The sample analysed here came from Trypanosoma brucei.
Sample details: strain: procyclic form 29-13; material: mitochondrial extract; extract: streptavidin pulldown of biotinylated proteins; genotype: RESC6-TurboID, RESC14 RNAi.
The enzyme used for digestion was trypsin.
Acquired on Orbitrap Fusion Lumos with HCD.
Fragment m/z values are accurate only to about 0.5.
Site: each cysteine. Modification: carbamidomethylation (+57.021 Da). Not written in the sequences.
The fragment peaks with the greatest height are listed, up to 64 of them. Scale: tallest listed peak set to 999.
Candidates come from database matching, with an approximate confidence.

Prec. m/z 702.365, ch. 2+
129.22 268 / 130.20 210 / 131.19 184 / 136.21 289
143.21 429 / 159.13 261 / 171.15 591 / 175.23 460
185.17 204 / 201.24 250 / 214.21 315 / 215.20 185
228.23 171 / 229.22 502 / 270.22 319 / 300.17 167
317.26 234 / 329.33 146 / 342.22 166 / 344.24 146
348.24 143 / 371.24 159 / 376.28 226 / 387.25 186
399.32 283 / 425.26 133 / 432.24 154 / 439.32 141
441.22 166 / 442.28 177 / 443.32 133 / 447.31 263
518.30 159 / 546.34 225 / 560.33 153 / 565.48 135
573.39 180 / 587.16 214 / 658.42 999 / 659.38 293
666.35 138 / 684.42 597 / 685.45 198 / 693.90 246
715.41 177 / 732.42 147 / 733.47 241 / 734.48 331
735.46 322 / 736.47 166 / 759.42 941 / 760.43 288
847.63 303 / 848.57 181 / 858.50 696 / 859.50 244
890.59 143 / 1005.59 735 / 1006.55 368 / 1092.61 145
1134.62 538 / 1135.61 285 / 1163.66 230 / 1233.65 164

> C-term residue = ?
R (arginine).

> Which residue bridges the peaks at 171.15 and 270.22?
The difference is 99.07, which corresponds to valine (V), residue mass 99.07.

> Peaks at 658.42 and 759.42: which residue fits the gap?
gap=101.00; residue=threonine (T); residue mass=101.05

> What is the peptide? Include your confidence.
AVVEFVTPEDAAR (0.99)

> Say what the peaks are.
mz,ion
143.21,a2
171.15,b2
175.23,y1
228.23,y2-H2O
229.22,y2-NH3
270.22,b3
317.26,y3
371.24,a4 or y7-H2O²⁺
399.32,b4
432.24,y4
518.30,a5
546.34,b5
658.42,y6
659.38,y6 isotope
759.42,y7
760.43,y7 isotope
858.50,y8
859.50,y8 isotope
1005.59,y9
1006.55,y9 isotope
1134.62,y10
1135.61,y10 isotope
1233.65,y11

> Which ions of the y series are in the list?
y1, y3, y4, y6, y7, y8, y9, y10 and y11.

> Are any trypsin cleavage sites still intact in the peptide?
It has none.

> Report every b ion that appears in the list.
b2, b3, b4 and b5.

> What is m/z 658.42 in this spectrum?
Identity of m/z 658.42: y6 - the last 6 residues (PEDAAR), charge 1+.